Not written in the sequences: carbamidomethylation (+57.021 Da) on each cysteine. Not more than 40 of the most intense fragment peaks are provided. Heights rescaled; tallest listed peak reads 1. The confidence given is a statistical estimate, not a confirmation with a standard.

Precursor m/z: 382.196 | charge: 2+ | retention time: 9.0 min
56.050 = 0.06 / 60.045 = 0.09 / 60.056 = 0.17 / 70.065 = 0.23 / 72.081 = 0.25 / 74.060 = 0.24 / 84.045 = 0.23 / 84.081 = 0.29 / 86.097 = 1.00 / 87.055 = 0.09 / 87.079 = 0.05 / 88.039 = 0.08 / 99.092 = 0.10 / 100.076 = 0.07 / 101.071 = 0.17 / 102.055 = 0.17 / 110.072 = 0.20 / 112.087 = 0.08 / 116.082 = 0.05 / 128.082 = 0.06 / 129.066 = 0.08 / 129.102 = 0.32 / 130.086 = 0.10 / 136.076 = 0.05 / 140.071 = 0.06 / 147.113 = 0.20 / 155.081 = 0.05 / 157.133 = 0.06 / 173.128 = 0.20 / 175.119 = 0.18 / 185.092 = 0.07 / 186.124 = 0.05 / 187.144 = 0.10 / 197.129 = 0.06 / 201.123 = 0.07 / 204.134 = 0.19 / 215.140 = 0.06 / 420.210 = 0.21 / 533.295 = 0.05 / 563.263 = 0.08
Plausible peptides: {"ETISEGK": "95%"}
PTMs: none; Theoretical neutral mass: 762.3759 Da; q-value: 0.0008; Source protein: Myelin-oligodendrocyte glycoprotein (Mog, Q61885); Order not fixed by the main ion series: E1-T2, S4-E5
Ion assignments: imm S at 60.045 | imm T at 74.060 | imm E-H2O at 84.045 | imm K-NH3 at 84.081 | imm L/I at 86.097 | a_1 at 102.055 | y_1-H2O at 129.102 | y_1-NH3 at 130.086 | y_1 at 147.113 | y_2-H2O at 186.124 | y_2 at 204.134 | y_4 at 420.210 | y_5 at 533.295

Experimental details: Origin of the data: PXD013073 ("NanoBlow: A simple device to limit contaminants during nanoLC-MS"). Organism: Mus musculus. The sample: material: brain tryptic digest; dose: 500 ng peptide injected. The digestion used trypsin. MS instrument: Q Exactive | fragmentation: HCD.